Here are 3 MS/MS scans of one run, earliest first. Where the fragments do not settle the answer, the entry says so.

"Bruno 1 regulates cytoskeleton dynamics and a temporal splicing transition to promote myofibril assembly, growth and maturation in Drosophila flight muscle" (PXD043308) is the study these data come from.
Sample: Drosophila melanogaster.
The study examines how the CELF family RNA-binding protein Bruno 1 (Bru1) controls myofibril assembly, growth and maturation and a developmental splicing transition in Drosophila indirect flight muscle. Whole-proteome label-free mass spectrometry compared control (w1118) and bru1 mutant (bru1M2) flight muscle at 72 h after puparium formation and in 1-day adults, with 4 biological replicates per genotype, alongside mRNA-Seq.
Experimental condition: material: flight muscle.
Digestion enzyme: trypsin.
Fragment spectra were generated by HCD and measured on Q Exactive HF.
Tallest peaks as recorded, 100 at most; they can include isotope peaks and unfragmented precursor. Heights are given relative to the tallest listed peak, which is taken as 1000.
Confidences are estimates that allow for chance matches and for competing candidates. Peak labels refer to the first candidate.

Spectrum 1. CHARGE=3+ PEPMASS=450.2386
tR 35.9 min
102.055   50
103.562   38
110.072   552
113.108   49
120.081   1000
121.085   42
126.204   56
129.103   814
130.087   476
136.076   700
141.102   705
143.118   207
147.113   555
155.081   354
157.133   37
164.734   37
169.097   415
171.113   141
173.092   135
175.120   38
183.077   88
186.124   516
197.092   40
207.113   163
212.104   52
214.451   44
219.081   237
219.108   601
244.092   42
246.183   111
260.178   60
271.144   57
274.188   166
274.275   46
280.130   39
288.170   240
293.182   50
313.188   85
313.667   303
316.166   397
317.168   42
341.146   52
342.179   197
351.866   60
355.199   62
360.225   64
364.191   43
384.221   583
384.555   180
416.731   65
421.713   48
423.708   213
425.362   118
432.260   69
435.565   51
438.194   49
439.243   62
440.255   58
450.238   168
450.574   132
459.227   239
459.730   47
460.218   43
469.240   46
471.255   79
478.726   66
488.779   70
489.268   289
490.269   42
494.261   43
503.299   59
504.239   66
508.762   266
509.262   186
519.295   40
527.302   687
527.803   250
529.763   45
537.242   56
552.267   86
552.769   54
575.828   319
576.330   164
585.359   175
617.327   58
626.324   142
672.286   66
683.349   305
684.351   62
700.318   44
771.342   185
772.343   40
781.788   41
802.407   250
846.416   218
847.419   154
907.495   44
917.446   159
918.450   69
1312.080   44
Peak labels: 120.081 [imm F], 129.103 [y1-H2O], 136.076 [imm Y], 147.113 [y1], 110.072 [imm H], 130.087 [y1-NH3], 316.166 [b2-NH3], 683.349 [y6], 313.667 [y5^2], 489.268 [y4], 508.762 [y9^2], 459.227 [y8^2], 846.416 [y7], 423.708 [y7^2], 143.118 [internal VA-CO], 342.179 [y6^2], 509.262 [y9^2 13C], 450.238 [prec^3], 917.446 [y8], 847.419 [y7 13C], 626.324 [y5], 171.113 [internal VA], 450.574 [prec^3 13C], 246.183 [y2], 552.267 [b9^2], 471.255 [y4-H2O], 918.450 [y8 13C], 432.260 [b3], 360.225 [y3], 684.351 [y6 13C], 503.299 [b4], 552.769 [b9^2 13C], 102.055 [imm E], 421.713 [b7-H2O^2], 459.730 [y8^2 13C], 490.269 [y4 13C], 121.085 [imm F 13C], 317.168 [b2-NH3 13C], 244.092 [internal EN], 519.295 [internal K(cam)VAY]
Best match: FK(cam)VAYGHENVK
Chance of being right: 65%
Other candidates: (cam)-FKVAYGHENVK (10%)

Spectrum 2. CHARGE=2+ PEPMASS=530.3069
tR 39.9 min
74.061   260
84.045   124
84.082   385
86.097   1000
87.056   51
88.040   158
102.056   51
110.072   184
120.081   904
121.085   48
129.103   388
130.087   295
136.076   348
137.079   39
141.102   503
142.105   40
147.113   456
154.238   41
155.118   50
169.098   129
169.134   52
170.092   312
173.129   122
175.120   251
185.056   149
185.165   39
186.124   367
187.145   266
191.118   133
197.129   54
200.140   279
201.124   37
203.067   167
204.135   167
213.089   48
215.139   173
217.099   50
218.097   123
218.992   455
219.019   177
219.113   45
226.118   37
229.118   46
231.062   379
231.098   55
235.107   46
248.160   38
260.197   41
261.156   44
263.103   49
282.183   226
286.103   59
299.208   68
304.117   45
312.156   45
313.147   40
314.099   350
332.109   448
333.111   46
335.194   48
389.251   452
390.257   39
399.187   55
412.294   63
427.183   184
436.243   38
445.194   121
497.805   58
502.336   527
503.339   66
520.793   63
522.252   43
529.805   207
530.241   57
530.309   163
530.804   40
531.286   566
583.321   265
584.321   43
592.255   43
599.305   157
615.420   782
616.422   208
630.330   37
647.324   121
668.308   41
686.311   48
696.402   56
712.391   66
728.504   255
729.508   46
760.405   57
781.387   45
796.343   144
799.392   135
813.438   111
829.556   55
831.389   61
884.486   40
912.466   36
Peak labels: 86.097 [imm L/I], 615.420 [y5], 502.336 [y4], 147.113 [y1], 389.251 [y3], 332.109 [b3], 129.103 [y1-H2O], 84.082 [imm K-NH3], 231.062 [b2], 186.124 [y2-H2O], 314.099 [b3-H2O], 130.087 [y1-NH3], 74.061 [imm T], 728.504 [y6], 616.422 [y5 13C], 427.183 [b4-H2O], 203.067 [a2], 204.135 [y2], 530.309 [prec^2], 88.040 [a1], 445.194 [b4], 503.339 [y4 13C], 412.294 [internal LLK(cam)], 829.556 [y7], 333.111 [b3 13C], 729.508 [y6 13C], 304.117 [a3], 390.257 [y3 13C]
Best match: DDTLLLK(cam)GK
Chance of being right: 75%

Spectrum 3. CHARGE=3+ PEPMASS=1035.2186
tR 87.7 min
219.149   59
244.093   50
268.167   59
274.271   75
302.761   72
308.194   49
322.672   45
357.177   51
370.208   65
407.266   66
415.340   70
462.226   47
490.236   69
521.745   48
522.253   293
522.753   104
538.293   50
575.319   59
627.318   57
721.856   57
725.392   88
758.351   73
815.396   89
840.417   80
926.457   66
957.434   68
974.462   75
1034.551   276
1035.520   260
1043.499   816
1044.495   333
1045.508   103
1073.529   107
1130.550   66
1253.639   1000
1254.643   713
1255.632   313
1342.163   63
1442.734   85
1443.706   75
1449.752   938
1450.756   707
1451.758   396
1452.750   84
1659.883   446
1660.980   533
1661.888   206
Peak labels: 1253.639 [y11], 1449.752 [y13], 1043.499 [y9], 1254.643 [y11 13C], 1450.756 [y13 13C], 1659.883 [y15], 1451.758 [y13 13C2], 1044.495 [y9 13C], 522.253 [y9^2], 1034.551 [prec^3], 1073.529 [b10], 522.753 [y9^2 13C], 815.396 [y7], 725.392 [y13^2], 1442.734 [b14], 1452.750 [y13 13C3], 974.462 [b9], 490.236 [b4], 957.434 [b9-NH3], 407.266 [internal VPIP], 1130.550 [b11], 370.208 [internal VGVN], 219.149 [a2], 627.318 [y11^2], 357.177 [internal NEI], 244.093 [internal NE]
Best match: FVNEIDAGQVGVNVPIPVPLPMFSFTGTR at M+2
Chance of being right: 90%